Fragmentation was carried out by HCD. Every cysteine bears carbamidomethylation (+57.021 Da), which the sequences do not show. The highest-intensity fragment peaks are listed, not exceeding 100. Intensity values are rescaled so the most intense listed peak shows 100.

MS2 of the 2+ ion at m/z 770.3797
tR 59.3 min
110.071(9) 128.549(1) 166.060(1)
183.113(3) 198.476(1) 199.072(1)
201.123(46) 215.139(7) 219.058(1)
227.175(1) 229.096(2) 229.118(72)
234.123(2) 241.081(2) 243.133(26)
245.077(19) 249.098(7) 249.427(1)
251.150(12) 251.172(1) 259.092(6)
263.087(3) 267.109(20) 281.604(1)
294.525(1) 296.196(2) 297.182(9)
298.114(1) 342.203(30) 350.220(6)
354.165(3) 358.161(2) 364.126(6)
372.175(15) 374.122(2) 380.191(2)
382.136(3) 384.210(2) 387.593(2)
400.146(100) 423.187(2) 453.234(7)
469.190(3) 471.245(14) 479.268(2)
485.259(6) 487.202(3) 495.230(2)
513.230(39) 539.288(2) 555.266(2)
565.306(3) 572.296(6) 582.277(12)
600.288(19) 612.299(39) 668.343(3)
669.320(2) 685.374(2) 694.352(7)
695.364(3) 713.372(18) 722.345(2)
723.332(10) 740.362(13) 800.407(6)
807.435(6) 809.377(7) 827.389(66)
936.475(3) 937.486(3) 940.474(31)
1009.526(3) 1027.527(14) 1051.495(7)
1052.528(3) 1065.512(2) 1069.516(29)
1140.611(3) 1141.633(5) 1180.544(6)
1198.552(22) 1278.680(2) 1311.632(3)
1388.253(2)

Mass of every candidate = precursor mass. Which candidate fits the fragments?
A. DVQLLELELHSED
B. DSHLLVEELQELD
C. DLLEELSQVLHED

It's C: DLLEELSQVLHED. A count of matched b and y ions gives 1 for A, 0 for B and 18 for C.

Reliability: 99%
Labelled peaks: Imm-H 110.071; a2 201.123; int. LE-CO 215.139; int. LL 227.175; b2 229.118; int. EE-H2O 241.081; int. LE 243.133; y2-H2O 245.077; int. HE-H2O 249.098; int. LH 251.150; int. EE 259.092; y2 263.087; int. HE 267.109; b3 342.203; int. VLH 350.220; int. LEE-H2O 354.165; int. LEE 372.175; int. LHE 380.191; y3-H2O 382.136; y3 400.146; b4-H2O 453.234; b4 471.245; int. LLEE 485.259; y4 513.230; a5 572.296; b5-H2O 582.277; b5 600.288; y5 612.299; a6 685.374; b6-H2O 695.364; b6 713.372; y6-H2O 722.345; y6-NH3 723.332; y6 740.362; b7 800.407; y7-H2O 809.377; y7 827.389; y8 940.474; b9-H2O 1009.526; b9 1027.527; y9 1069.516; b10 1140.611; y10-H2O 1180.544; y10 1198.552; y11 1311.632